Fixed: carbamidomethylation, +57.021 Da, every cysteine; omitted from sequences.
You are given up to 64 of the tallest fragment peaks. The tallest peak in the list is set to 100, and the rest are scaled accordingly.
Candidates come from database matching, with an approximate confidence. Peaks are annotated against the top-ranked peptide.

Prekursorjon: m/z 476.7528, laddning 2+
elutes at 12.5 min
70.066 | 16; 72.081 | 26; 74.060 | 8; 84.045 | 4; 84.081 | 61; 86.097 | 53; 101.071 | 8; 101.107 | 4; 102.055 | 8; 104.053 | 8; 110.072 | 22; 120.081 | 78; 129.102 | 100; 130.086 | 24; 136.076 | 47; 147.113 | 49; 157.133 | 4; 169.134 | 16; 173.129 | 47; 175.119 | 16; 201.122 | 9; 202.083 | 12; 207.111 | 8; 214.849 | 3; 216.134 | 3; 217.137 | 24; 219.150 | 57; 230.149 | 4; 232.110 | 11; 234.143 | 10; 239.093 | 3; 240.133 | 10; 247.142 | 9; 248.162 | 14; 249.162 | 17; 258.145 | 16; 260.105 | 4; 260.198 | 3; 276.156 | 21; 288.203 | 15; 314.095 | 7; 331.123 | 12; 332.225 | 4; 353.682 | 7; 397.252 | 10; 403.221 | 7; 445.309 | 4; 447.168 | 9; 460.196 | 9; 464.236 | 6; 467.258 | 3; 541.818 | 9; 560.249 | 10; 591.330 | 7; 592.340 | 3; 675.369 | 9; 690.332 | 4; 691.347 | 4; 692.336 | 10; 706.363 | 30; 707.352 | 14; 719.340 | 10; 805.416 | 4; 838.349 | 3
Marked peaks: 147.113 = y1 +K; 260.198 = y2 +I; 397.252 = y3 +H; 591.330 = y5 +GH; 706.363 = y6 +D; 353.682 = y6++; 805.416 = y7 +V; 403.221 = y7++; 247.142 = b2 +FV; 129.102 = y1-H2O; 130.086 = y1-NH3; 219.150 = a2; 447.168 = int DGHH; 72.081 = V immonium; 84.081 = K-NH3 immonium; 86.097 = L/I immonium; 101.107 = K immonium; 110.072 = H immonium; 120.081 = F immonium
Candidates, best first:
1. FVDGHHIK | 99%
Modifications: none; Calculated mass: 951.4926 Da; Error: -1.7 ppm; Cleavages seen: 6 of 7; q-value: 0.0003; From protein: Mitochondrial import inner membrane translocase subunit TIM50 (A0A7M6UCF6)

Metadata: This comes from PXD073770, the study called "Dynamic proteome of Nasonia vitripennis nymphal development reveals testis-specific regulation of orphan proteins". Sample source (organism): Nasonia vitripennis. Proteins were proteolysed with trypsin. Spectra from Q Exactive HF.